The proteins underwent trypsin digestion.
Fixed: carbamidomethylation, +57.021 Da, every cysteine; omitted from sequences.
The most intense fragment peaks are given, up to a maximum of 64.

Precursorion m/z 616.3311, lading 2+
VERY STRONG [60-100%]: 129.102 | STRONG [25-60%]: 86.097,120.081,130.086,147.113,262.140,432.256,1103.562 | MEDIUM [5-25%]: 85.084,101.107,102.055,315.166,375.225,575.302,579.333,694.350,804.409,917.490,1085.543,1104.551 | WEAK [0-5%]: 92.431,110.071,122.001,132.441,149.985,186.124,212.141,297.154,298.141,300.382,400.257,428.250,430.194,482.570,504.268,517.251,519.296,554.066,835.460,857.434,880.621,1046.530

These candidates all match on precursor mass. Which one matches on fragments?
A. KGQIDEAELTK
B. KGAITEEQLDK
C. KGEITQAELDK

C = KGEITQAELDK.

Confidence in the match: 0.99
Peak labels: 86.097 = immonium L/I, 101.107 = a1, 102.055 = immonium E, 129.102 = y1-18, 130.086 = y1-17, 147.113 = y1, 186.124 = b2, 262.140 = y2, 297.154 = b3-18, 298.141 = b3-17, 315.166 = b3, 375.225 = y3, 400.257 = a4, 428.250 = b4, 430.194 = int(TQAE), 504.268 = y4, 575.302 = y5, 804.409 = y7, 857.434 = b8, 917.490 = y8, 1046.530 = y9, 1085.543 = b10, 1103.562 = y10